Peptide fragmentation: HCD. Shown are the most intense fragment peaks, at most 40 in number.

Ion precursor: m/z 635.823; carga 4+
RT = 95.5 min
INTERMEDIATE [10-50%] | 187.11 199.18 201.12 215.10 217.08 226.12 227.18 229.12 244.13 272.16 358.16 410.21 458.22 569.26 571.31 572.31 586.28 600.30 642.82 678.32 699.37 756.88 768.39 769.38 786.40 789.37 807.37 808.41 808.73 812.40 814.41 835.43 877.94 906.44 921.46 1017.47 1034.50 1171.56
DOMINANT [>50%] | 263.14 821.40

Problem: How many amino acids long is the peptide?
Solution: A total of 22 residues.

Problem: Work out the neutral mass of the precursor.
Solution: Applying (m/z − 1.00728) × 4 yields 2539.263 Da.

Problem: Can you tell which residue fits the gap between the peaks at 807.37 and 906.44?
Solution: The observed gap, 99.07, agrees with the residue mass of valine (V), 99.07.

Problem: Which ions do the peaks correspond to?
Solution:
ion	m/z
y6	678.32
y7	807.37
y8	906.44
y9	1034.50
y10	1171.56
y10^2+	586.28
y11^2+	642.82
y13^2+	756.88
y14^2+	821.40
y15^2+	877.94
y16^2+	921.46
y21^3+	814.41
b2	215.10
b4	458.22
b5	571.31
b6	699.37
b7	786.40
b21^3+	808.41
y2-H2O	229.12
y7-H2O	789.37
y9-NH3	1017.47
y14-H2O^2+	812.40
b7-H2O	768.39
b7-NH3	769.38
a2	187.11
internal-IL-CO	199.18
internal-SL	201.12
internal-SE	217.08
internal-IL	227.18
internal-DK	244.13
internal-LED	358.16

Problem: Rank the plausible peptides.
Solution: VDKDLQSLEDILHQVEN[+0.9840]KTSEV
Estimated confidence: firm, 99%
Competing matches: -

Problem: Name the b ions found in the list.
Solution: b2, b4, b5, b6, b7 and b21.

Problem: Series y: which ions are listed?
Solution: y6, y7, y8, y9, y10, y11, y13, y14, y15, y16 and y21.

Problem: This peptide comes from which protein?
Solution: Fibrinogen gamma chain (FGG, P02679), residues 62 to 83.

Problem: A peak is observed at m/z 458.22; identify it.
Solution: That's b4 at m/z 458.22, in other words the first 4 residues (VDKD), charge 1+.